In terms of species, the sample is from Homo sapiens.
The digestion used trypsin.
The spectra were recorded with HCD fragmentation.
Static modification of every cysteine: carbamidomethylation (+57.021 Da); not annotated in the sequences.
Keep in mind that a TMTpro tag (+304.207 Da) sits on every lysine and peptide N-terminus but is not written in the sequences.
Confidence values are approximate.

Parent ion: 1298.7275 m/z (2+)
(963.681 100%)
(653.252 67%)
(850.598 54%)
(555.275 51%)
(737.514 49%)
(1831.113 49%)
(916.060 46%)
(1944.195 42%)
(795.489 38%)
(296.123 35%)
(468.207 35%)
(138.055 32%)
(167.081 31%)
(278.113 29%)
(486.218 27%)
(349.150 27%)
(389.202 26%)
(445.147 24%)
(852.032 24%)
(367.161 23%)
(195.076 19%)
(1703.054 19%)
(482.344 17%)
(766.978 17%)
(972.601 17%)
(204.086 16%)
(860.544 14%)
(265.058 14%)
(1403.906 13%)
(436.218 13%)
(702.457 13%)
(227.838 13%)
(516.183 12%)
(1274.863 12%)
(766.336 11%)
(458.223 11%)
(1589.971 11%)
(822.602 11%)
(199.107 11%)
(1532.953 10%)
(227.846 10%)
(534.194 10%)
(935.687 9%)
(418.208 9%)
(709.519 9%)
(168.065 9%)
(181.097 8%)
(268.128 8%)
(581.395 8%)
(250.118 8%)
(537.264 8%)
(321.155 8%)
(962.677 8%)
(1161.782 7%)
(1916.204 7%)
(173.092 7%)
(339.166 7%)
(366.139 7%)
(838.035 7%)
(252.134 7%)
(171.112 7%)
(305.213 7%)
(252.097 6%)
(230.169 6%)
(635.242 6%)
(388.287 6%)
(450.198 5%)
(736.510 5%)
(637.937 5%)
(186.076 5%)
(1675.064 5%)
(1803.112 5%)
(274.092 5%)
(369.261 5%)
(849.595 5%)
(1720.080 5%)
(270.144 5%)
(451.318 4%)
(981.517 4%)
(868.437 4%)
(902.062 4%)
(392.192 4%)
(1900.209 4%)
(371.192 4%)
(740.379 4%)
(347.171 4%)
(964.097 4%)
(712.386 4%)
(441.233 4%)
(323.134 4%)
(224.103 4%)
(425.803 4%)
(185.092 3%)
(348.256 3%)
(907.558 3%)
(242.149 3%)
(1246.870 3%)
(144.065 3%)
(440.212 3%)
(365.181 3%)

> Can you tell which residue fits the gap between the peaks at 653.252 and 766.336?
The interval measures 113.084 and matches leucine or isoleucine (L/I), residue mass 113.084.

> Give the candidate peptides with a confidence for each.
KIIPTLEEGLQLPS(+79.97)PTAT 0.99

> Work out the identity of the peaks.
y4 = 389.202; y6 = 653.252; y7 = 766.336; b1 = 737.514; b2 = 850.598; b3 = 963.681; b5 = 1161.782; b6 = 1274.863; b7 = 1403.906; b8 = 1532.953; b9 = 1589.971; b9++ = 795.489; b10 = 1703.054; b10++ = 852.032; b11 = 1831.113; b11++ = 916.060; b12 = 1944.195; b12++ = 972.601; y2-H2O = 173.092; y4-H2O = 371.192; y5-H3PO4 = 458.223; y6-H3PO4 = 555.275; y6-H2O = 635.242; b12-NH3++ = 964.097; a1 = 709.519; a2 = 822.602; a3 = 935.687; a6 = 1246.870; a10 = 1675.064; a11 = 1803.112; a12 = 1916.204; int(GL) = 171.112; int(PT-H2O) = 181.097; int(PT) = 199.107; int(LQ) = 242.149; int(PTA-H2O) = 252.134; int(PS(+79.97)) = 265.058; int(PTA) = 270.144; int(PTLE) = 441.233; int(PS(+79.97)PTA) = 534.194; whole tag = 305.213

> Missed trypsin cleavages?
It contains 1, located after K1.

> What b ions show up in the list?
b1, b2, b3, b5, b6, b7, b8, b9, b10, b11 and b12.

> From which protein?
Heterogeneous nuclear ribonucleoprotein K (HNRNPK, P61978), residues 103 to 120.